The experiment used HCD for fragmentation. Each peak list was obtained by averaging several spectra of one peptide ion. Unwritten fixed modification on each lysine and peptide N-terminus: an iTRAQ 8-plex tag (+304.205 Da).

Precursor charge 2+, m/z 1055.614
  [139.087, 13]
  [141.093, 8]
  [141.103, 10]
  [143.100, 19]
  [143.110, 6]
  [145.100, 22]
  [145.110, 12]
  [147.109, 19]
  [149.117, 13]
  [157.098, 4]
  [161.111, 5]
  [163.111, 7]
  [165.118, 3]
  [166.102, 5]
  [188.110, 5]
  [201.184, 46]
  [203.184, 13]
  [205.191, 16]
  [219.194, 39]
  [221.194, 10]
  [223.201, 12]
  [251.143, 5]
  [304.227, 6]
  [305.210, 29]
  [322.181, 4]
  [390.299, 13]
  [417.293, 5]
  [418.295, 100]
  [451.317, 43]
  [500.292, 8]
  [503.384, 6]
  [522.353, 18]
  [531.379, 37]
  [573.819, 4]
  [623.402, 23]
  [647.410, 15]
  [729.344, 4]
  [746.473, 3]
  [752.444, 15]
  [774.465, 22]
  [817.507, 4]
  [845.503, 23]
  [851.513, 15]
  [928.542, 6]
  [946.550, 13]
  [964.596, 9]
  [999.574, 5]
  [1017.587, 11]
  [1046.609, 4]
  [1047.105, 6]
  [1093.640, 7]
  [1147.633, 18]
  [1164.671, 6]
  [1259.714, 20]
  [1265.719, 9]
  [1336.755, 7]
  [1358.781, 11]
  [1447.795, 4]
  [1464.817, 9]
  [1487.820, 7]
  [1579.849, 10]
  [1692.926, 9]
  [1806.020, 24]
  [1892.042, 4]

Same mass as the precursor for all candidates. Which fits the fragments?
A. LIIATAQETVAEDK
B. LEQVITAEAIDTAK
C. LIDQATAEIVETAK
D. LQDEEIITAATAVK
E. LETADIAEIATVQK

Answer: C
Series b and y, matched ions: 5 for A, 10 for B, 22 for C, 3 for D and 4 for E.

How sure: near certain
Peaks accounted for: {"305.210": "intact tag", "390.299": "a(1)", "418.295": "b(1)", "451.317": "y(1)", "503.384": "a(2)", "522.353": "y(2)", "531.379": "b(2)", "623.402": "y(3)", "746.473": "a(4)", "752.444": "y(4)", "774.465": "b(4)", "817.507": "a(5)", "845.503": "b(5)", "851.513": "y(5)", "928.542": "b(6)-18", "946.550": "b(6)", "964.596": "y(6)", "999.574": "b(7)-18", "1017.587": "b(7)", "1046.609": "precursor-18^2", "1047.105": "precursor-17^2", "1093.640": "y(7)", "1164.671": "y(8)", "1259.714": "b(9)", "1265.719": "y(9)", "1336.755": "y(10)", "1358.781": "b(10)", "1447.795": "y(11)-17", "1464.817": "y(11)", "1487.820": "b(11)", "1579.849": "y(12)", "1692.926": "y(13)"}